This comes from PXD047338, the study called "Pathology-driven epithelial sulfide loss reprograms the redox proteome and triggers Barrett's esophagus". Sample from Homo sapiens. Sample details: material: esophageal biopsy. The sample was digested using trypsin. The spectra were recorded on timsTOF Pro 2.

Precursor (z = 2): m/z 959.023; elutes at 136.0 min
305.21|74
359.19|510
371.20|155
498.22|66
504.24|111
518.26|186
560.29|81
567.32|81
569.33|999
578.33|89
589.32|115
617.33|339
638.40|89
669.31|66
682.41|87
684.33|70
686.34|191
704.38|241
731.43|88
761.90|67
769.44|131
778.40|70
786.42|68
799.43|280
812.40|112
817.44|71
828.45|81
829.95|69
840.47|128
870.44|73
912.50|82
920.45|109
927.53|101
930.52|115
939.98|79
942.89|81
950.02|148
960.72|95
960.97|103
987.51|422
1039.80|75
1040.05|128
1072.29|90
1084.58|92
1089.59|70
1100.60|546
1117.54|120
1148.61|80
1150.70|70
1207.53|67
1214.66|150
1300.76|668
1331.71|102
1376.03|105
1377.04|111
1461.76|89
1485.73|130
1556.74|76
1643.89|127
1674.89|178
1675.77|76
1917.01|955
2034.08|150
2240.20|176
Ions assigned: 359.19 [y3]; 371.20 [b3]; 504.24 [internal-EQFV]; 518.26 [b4]; 569.33 [y5]; 617.33 [b5]; 682.41 [y6]; 686.34 [b6-H2O]; 704.38 [b6]; 769.44 [y7]; 799.43 [b7-H2O]; 817.44 [b7]; 840.47 [y8]; 912.50 [b8-H2O]; 930.52 [b8]; 950.02 [precursor-H2O^2+]; 987.51 [y9]; 1100.60 [y10]; 1148.61 [b10]; 1331.71 [b12-NH3]; 1674.89 [y15]
Assignment: LEQFVSILM[+15.9949]ASIPLPDK - confident
Modified residues: oxidation on M9; Molecular formula: C88H145N19O26S; Theoretical neutral mass: 1916.0329 Da; Bond coverage: 12 of 16; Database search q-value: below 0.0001; Protein match: Purine nucleoside phosphorylase (PNP, P00491); Residues: 271-287; Species: Homo sapiens; Order not shown by the fragments: L1-E2, P13-L14, P15-K17